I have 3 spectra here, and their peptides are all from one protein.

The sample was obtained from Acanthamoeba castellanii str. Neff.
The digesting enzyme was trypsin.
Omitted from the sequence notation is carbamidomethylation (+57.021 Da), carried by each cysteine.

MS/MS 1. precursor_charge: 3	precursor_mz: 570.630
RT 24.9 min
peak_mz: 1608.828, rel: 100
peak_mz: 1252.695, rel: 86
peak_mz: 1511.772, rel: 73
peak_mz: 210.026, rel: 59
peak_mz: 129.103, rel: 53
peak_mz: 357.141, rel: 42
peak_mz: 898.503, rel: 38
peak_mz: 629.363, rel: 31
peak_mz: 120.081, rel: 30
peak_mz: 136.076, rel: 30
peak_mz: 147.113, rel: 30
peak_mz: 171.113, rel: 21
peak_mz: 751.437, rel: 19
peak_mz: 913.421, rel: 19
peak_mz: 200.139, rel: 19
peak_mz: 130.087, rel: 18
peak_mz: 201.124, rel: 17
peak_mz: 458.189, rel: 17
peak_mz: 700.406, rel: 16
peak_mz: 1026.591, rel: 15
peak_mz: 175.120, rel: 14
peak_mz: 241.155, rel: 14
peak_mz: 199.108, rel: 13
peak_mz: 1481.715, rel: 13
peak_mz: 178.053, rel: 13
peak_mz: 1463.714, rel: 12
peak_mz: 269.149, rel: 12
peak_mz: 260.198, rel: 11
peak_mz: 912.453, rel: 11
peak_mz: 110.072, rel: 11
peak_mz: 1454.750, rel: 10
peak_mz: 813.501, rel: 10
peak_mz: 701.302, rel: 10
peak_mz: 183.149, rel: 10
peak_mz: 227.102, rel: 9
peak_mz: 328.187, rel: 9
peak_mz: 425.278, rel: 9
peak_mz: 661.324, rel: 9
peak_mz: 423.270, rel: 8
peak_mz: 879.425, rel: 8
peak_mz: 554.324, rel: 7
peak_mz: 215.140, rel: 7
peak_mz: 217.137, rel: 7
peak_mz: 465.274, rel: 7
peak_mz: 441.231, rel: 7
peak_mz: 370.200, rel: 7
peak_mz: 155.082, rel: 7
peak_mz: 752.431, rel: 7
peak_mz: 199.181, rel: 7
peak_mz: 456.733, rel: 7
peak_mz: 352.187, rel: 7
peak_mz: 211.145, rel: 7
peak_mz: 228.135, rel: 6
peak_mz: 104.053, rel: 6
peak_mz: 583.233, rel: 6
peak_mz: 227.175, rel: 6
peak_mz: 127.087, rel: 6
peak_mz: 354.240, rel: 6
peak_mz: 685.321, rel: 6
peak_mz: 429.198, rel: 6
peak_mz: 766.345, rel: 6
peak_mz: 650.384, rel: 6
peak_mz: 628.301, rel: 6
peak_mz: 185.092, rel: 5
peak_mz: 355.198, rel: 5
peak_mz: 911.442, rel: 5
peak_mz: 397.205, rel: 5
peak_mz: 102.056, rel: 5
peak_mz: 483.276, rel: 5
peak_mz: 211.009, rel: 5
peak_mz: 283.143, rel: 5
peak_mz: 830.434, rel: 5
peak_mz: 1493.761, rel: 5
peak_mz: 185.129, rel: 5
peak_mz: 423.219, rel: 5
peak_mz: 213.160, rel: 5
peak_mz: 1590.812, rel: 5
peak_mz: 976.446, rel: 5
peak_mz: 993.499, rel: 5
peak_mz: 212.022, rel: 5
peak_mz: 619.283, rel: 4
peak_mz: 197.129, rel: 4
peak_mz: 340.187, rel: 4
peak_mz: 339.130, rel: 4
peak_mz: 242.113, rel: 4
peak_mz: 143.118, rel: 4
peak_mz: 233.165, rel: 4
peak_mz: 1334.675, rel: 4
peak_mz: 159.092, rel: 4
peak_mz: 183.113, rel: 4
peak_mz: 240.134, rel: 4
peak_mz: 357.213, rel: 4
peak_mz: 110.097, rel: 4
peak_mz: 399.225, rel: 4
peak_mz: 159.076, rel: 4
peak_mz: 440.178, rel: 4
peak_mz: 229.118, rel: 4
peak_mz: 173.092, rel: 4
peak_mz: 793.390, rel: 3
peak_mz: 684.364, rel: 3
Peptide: TPGSDPEKFTNIYIK
Match probability: 0.99
Also possible: none
Ions assigned: immonium E = 102.06, immonium F = 120.08, PG-CO internal = 127.09, y1-H2O = 129.10, y1-NH3 = 130.09, immonium Y = 136.08, y1 = 147.11, PG internal = 155.08, a2 = 171.11, b2 = 199.11, PE internal = 227.10, a3 = 228.14, PGS internal = 242.11, y2 = 260.20, PEK internal = 355.20, PGSD internal = 357.14, b5-H2O = 440.18, b5 = 458.19, PGSDPE internal = 583.23, y5 = 650.38, y11++ = 684.36, y6 = 751.44, y7 = 898.50, y8 = 1026.59, y10 = 1252.70, y12 = 1454.75, y13-H2O = 1493.76, y13 = 1511.77, y14-H2O = 1590.81, y14 = 1608.83

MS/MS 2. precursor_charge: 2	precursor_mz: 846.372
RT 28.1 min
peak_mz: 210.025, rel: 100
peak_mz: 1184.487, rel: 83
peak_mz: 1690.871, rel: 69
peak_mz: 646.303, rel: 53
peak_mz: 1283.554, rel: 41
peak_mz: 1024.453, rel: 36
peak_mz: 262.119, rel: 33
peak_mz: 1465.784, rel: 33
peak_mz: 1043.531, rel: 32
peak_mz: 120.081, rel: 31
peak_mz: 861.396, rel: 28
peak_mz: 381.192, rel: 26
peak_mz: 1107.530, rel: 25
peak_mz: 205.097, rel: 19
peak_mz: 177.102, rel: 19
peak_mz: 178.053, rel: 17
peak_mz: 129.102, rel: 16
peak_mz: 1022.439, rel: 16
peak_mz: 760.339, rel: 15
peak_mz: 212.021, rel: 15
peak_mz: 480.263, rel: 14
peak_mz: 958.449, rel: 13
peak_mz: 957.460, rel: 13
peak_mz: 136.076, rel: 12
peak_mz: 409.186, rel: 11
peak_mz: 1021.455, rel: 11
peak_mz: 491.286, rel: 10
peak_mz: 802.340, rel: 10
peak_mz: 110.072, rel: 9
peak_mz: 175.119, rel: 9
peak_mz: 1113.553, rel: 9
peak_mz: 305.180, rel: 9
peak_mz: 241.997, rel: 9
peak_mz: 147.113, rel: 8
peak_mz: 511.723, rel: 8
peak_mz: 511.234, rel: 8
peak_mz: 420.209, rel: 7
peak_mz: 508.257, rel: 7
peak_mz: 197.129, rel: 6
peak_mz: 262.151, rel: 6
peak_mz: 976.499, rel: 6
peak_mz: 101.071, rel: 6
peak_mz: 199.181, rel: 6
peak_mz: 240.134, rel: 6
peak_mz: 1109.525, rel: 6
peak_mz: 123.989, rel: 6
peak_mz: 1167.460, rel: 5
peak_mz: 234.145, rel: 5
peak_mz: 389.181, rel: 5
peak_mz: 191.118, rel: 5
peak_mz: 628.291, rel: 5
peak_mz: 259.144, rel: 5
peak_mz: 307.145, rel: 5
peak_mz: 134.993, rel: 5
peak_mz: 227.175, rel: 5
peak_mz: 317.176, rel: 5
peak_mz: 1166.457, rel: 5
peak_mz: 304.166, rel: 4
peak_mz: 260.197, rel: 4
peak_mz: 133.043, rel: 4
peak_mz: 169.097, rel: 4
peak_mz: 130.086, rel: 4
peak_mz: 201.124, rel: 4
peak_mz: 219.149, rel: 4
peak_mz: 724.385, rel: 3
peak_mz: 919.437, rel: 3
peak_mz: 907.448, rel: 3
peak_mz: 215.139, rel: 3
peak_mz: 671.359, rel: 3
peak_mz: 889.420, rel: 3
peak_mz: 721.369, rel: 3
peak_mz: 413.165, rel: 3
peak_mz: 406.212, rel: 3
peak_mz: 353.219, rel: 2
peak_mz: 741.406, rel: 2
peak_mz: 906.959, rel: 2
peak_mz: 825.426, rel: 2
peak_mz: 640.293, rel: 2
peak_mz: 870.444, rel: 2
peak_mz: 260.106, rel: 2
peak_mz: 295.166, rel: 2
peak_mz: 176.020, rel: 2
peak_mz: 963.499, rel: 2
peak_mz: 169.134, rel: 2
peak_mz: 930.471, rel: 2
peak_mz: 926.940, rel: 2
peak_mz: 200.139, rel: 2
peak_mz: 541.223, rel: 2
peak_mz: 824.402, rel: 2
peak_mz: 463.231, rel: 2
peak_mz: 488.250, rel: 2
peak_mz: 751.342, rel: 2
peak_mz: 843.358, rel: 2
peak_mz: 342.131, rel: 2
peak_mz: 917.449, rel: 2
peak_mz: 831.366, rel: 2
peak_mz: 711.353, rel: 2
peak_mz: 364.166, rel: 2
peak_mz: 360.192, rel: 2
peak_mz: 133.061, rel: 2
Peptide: GFGFVCYTNPEDASK
Match probability: 0.99
Also possible: none
Ions assigned: immonium F = 120.08, y1-H2O = 129.10, y1-NH3 = 130.09, immonium C(cam) = 133.04, immonium Y = 136.08, y1 = 147.11, a2 = 177.10, b2 = 205.10, y2 = 234.15, VC internal = 260.11, b3 = 262.12, GFV internal = 304.17, y3 = 305.18, PED internal = 342.13, a4 = 381.19, b4 = 409.19, PEDA internal = 413.17, y4 = 420.21, a5 = 480.26, b5 = 508.26, y6-H2O = 628.29, y6 = 646.30, y7 = 760.34, y8 = 861.40, y9 = 1024.45, y10-NH3 = 1167.46, y10 = 1184.49, y11 = 1283.55

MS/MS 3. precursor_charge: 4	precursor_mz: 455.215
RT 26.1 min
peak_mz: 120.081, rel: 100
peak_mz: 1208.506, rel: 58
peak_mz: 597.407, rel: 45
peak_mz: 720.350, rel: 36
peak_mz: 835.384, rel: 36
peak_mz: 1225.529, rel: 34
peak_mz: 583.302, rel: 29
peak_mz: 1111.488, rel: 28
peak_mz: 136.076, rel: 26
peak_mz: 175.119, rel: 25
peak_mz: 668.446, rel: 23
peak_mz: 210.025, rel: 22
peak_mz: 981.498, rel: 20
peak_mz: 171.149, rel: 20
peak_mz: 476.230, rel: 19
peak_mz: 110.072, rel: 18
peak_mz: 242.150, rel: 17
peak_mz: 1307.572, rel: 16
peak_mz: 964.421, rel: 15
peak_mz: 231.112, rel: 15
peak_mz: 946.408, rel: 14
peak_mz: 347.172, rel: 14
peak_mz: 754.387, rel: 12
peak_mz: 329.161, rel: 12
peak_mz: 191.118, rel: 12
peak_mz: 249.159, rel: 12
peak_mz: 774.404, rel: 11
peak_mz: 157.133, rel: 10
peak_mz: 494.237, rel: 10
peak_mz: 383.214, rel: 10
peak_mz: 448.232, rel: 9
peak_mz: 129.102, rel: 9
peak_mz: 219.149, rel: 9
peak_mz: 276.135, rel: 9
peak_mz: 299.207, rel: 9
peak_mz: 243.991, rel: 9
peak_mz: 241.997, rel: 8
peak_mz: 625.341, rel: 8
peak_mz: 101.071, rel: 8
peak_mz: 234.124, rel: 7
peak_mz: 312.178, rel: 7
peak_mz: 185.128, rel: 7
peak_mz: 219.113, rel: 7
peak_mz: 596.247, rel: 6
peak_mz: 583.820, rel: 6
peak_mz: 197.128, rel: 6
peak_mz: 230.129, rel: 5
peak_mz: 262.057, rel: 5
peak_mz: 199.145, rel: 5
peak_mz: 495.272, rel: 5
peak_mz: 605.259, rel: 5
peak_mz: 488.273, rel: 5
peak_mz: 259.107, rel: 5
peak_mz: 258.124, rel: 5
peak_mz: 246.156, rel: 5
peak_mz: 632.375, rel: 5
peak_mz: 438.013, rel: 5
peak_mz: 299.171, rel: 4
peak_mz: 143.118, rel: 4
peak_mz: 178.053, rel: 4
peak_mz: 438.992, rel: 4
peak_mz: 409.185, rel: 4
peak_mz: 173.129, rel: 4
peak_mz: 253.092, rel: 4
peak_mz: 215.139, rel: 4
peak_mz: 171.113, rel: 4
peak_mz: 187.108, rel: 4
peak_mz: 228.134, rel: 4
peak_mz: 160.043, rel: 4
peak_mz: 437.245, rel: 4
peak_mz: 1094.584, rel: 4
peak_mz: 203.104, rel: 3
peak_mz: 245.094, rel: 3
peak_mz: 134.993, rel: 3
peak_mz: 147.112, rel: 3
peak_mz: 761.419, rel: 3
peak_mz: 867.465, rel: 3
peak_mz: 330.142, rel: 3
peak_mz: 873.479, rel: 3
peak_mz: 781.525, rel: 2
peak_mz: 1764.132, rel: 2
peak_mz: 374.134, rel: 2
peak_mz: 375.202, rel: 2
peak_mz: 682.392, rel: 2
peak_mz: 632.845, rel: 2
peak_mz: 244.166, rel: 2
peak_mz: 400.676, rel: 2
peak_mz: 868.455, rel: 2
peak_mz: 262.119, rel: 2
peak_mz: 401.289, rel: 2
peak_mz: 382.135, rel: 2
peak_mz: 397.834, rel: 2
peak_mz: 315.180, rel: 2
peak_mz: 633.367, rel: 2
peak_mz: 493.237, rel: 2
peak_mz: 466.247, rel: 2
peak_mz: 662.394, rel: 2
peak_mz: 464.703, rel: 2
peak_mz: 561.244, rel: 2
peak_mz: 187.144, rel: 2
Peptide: QFAFVNFEDHEAAHR
Match probability: 0.99
Also possible: none
Ions assigned: a1 = 101.07, immonium H = 110.07, immonium F = 120.08, y1 = 175.12, y4-NH3++ = 219.11, NF-CO internal = 234.12, DH internal = 253.09, b2-H2O = 258.12, b2-NH3 = 259.11, NF internal = 262.12, b2 = 276.14, y2 = 312.18, b3-H2O = 329.16, b3-NH3 = 330.14, b3 = 347.17, EDH internal = 382.14, y3 = 383.21, y10+++ = 409.19, a4 = 466.25, b4-H2O = 476.23, b4 = 494.24, y5 = 583.30, y6 = 720.35, y7 = 835.38, y8-H2O = 946.41, y8 = 964.42, y9 = 1111.49, y10-NH3 = 1208.51, y10 = 1225.53, y11-NH3 = 1307.57

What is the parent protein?
Polyadenylate-binding protein (ACA1_234620, L8H0I0).

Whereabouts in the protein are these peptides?
TPGSDPEKFTNIYIK (180-194), QFAFVNFEDHEAAHR (230-244), GFGFVCYTNPEDASK (331-345).

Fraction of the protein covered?
Of the 462 residues in the protein, the peptides cover 45, or 10%.